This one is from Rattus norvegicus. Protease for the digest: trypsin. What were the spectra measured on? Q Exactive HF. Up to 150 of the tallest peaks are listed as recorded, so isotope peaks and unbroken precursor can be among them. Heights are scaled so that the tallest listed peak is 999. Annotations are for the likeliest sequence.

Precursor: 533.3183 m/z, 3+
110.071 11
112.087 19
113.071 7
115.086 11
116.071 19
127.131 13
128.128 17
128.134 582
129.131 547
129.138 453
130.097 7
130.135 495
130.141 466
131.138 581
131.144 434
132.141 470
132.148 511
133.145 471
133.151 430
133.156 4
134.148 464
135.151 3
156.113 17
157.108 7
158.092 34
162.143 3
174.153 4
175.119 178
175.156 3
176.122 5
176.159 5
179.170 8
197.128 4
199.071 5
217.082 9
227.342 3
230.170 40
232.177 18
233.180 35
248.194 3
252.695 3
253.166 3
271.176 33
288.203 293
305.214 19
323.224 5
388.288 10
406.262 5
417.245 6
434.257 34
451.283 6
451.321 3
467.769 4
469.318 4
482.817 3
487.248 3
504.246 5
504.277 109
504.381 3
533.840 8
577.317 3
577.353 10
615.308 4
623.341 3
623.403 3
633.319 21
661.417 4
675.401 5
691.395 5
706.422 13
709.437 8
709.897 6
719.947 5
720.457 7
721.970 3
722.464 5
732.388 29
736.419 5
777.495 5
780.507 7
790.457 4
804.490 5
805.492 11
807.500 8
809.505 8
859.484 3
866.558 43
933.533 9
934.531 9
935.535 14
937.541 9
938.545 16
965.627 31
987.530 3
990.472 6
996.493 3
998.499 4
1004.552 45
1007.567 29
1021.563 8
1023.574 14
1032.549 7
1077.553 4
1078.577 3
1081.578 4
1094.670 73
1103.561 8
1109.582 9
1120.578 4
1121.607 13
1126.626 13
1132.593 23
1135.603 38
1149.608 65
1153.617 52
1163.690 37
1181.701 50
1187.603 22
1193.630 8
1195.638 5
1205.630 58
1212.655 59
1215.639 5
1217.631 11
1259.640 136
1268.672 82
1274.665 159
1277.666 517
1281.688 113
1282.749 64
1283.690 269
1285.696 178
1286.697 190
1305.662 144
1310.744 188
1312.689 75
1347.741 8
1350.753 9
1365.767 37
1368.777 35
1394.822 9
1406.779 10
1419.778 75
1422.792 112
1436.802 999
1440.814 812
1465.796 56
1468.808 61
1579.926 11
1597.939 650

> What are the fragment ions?
112.087 → Imm-R-NH3
127.131 → reporter ion
128.128 → reporter ion
128.134 → reporter ion
129.131 → reporter ion
129.138 → reporter ion
130.135 → reporter ion
130.141 → reporter ion
131.138 → reporter ion
131.144 → reporter ion
132.141 → reporter ion
132.148 → reporter ion
133.145 → reporter ion
133.151 → reporter ion
133.156 → reporter ion
134.148 → reporter ion
135.151 → reporter ion
157.108 → y1-H2O
158.092 → y1-NH3
175.119 → y1
176.122 → y1+i
271.176 → y2-NH3
288.203 → y2
305.214 → intact tag
406.262 → a1
417.245 → y3
434.257 → b1
487.248 → y4-NH3
504.277 → y4
615.308 → y5-H2O
633.319 → y5
732.388 → y6
866.558 → b2
965.627 → b3
1094.670 → b4
1163.690 → b5-H2O
1181.701 → b5
1282.749 → a6
1310.744 → b6
1597.939 → precursor

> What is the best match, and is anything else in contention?
(tmtpro)-EK(tmtpro)VESELR
Estimated confidence: confident

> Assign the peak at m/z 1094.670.
The peak at m/z 1094.670 is assigned to b4, which represents the first 4 residues (EKVE), charge 1+.

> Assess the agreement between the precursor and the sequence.
Since the calculated m/z is 533.3183, the error works out to -0.1 ppm.

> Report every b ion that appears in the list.
b1, b2, b3, b4, b5 and b6.

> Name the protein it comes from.
14-3-3 protein theta (Ywhaq, P68255), residues 84 to 91.